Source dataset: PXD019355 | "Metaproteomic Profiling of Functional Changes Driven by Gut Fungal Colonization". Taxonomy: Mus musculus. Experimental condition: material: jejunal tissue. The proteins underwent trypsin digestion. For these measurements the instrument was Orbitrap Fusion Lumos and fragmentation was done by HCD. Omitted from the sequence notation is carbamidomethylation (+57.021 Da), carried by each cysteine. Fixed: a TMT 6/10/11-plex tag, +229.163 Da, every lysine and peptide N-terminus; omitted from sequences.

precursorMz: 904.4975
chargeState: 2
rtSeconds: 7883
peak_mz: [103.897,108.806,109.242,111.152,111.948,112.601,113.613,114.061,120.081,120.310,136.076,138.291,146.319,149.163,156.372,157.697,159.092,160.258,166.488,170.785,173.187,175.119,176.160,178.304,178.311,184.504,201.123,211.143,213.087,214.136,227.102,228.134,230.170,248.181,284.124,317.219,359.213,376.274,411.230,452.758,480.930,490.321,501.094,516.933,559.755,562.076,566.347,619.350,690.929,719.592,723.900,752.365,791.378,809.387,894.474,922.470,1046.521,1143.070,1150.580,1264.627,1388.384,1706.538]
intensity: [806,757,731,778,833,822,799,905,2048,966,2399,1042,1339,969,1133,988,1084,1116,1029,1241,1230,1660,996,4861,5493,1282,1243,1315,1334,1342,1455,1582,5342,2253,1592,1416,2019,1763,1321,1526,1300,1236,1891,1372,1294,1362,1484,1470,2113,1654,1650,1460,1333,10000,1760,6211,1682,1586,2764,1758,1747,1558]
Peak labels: 359.213: b1; 752.365: b4; 809.387: b5; 922.470: b6; 1150.580: b8; 1264.627: b9; 791.378: b5-18; 894.474: a6; 136.076: imm Y; 230.170: cleaved tag
First choice: EYTEGLLDNVTVLI, probability 70%
Observed mass: 1806.980 Da